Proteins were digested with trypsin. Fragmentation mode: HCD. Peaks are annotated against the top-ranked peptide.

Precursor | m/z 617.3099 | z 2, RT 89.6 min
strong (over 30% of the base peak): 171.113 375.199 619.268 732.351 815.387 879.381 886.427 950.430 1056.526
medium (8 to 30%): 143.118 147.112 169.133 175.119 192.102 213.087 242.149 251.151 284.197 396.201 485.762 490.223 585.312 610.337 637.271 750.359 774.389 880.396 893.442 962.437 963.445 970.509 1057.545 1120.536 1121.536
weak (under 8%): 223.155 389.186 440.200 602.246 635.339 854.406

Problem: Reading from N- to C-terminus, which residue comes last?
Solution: That is arginine (R).

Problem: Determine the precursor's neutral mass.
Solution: 1232.605 Da. Working: subtract the proton mass 1.00728 from the m/z, then multiply by 2.

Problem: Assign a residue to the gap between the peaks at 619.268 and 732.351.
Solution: The interval measures 113.083 and matches leucine or isoleucine (L/I), residue mass 113.084.

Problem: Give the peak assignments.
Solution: 175.119 y1 +R | 375.199 y3 +AE | 490.223 y4 +D | 619.268 y5 +E | 732.351 y6 +I | 879.381 y7 +M[+15.9949] | 440.200 y7^2+ | 950.430 y8 +A | 1120.536 y10 +GL | 171.113 b2 +IG | 284.197 b3 +L | 602.246 y5-17 | 815.387 y7-64 | 886.427 y8-64 | 1056.526 y10-64 | 143.118 a2 | 585.312 precursor-64^2+ | 242.149 int. GLA | 389.186 int. GLAM[+15.9949] | 1121.536 y10 M+1

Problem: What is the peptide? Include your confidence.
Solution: IGLAM[+15.9949]IEDAER
Confidence: very high, 99%

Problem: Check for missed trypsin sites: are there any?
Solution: Zero missed sites.

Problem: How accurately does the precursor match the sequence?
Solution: The computed m/z is 617.3108; the error is therefore -1.5 ppm.

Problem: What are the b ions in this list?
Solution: b2 and b3.